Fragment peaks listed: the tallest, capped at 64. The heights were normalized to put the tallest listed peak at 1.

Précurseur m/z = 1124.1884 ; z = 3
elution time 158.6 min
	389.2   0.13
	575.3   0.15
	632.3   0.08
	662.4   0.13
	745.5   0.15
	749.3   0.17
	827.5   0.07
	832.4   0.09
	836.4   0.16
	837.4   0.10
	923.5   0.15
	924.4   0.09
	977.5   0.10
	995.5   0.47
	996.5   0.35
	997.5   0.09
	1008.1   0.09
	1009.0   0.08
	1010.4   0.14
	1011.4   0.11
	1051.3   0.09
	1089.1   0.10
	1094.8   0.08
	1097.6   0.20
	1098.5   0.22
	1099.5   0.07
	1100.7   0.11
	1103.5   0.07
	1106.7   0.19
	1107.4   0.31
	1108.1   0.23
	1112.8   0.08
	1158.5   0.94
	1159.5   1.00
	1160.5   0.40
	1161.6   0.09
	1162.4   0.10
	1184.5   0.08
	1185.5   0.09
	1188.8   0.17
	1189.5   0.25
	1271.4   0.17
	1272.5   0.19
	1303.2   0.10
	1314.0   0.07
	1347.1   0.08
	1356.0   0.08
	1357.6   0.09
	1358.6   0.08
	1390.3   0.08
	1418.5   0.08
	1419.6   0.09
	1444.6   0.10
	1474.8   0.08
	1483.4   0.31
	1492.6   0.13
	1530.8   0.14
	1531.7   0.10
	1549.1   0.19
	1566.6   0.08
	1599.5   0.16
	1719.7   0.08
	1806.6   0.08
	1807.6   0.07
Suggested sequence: [+229.1629]-SSLDLSYYPTSSSTSFM[+15.9949]SSSSSSSSWLTR - 0.99
Theoretical neutral mass: 3369.5398 Da | Mass error: +1.1 ppm | Explained intensity: 44% | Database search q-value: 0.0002 | Protein match: Emerin (EMD, P50402) | Location: 175-203 | Taxon: Homo sapiens | Measured neutral mass: 3369.543 Da | Order not shown by the fragments: S1-D4, P9-T10, S13-F16, M17-S18, L27-R29
Peak labels: b8 at 1158.5, b7 at 995.5, b7 isotope at 996.5, y21 2+ at 1107.4, y10 at 1097.6, y22 2+ at 1188.8, y6 at 749.3, y7 at 836.4, b5 at 745.5, y8 at 923.5, y4 at 575.3, b12 at 1530.8, y9 at 1010.4, y3 at 389.2, y5 at 662.4, y7 isotope at 837.4, b12 isotope at 1531.7, y8 isotope at 924.4, y19 2+ at 1008.1, b6 at 832.4, y11 at 1184.5, y13 at 1418.5, b4 at 632.3, y24 2+ at 1314.0

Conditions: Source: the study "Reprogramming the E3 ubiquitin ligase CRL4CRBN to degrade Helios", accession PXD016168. The sample derives from Homo sapiens. Sample conditions: run type: fraction series; strain: Jurkat; material: cells; health: T-cell acute lymphoblastic leukemia cell line; time: 4 hours; tmt channels: vehicle (DMSO) x3, ALV1 1 µM, ALV2 1 µM; fraction: 4. Cleaved with trypsin. Recorded with CID fragmentation (instrument: Orbitrap Fusion Lumos). Fragments were measured at unit resolution, so match them within 0.5 m/z.